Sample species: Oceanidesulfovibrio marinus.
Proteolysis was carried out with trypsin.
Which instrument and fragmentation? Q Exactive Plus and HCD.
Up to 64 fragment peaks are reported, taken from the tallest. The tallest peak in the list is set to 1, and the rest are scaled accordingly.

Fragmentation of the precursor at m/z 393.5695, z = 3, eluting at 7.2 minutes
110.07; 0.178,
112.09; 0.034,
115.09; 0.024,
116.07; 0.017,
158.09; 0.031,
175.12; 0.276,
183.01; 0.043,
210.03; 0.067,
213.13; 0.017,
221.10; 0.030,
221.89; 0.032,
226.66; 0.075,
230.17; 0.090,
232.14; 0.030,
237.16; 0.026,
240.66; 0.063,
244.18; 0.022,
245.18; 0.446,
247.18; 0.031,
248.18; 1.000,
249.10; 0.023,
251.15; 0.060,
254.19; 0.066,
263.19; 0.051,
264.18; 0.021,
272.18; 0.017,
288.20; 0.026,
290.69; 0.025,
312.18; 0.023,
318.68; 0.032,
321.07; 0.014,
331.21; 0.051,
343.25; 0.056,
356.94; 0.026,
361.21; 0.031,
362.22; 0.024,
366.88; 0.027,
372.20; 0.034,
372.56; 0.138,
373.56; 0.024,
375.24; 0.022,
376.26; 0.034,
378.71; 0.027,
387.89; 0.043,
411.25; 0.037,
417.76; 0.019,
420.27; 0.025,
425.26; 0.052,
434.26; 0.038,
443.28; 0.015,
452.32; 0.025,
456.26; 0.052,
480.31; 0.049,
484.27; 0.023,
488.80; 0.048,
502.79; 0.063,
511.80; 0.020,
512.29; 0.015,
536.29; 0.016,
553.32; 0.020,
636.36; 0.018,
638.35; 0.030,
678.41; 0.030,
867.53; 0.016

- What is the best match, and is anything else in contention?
  (+229.16)-DRPGIVHR (99%)

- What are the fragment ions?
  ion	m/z
y1	175.12
Imm-H	110.07
intact tag	230.17
b7++	502.79
b2++	251.15
b6-H2O++	425.26
parent-NH3+++	387.89
b6++	434.26
y3	411.25
Imm-R-NH3	112.09
y1-NH3	158.09
b4-NH3	638.35
y6	678.41
b2-NH3	484.27
y2	312.18
y7++	417.76
b6	867.53